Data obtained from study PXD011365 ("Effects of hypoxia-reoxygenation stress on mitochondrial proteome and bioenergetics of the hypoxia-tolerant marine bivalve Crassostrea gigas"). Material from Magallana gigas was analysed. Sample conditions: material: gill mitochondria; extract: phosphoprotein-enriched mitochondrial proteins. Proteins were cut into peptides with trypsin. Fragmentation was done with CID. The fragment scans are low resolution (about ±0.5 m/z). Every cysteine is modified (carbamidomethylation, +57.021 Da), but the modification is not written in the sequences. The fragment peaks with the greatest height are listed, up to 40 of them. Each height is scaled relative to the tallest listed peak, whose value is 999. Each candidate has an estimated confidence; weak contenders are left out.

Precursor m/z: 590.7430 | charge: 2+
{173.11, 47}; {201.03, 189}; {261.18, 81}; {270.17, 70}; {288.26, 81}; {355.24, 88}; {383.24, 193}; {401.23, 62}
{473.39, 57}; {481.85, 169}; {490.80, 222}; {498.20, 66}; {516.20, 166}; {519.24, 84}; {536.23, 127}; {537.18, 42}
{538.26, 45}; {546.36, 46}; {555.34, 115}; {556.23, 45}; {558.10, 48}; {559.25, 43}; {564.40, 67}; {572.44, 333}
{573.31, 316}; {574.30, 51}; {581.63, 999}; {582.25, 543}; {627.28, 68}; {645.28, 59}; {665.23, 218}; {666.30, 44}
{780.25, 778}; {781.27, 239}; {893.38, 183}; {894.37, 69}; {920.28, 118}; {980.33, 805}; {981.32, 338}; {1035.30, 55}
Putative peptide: AESIDECDNK
Certainty: near certain
Mods: only the fixed ones
Matched intensity: 77%
Cleavages seen: 7 of 9
Measured neutral mass: 1179.471 Da
Peak annotations: a2 at 173.11, b2 at 201.03, y2 at 261.18, b3-H2O at 270.17, b3 at 288.26, b4-H2O at 383.24, b4 at 401.23, y8-H2O++ at 481.85, y8++ at 490.80, b5-H2O at 498.20, b5 at 516.20, y4-NH3 at 519.24, y4 at 536.23, y4 iso1 at 537.18, y9-H2O++ at 546.36, y9++ at 555.34, parent-H2O++ at 581.63, b6-H2O at 627.28, b6 at 645.28, y5 at 665.23, y5 iso1 at 666.30, y6 at 780.25, y6 iso1 at 781.27, y7 at 893.38, y7 iso1 at 894.37, b8 at 920.28, y8 at 980.33, y8 iso1 at 981.32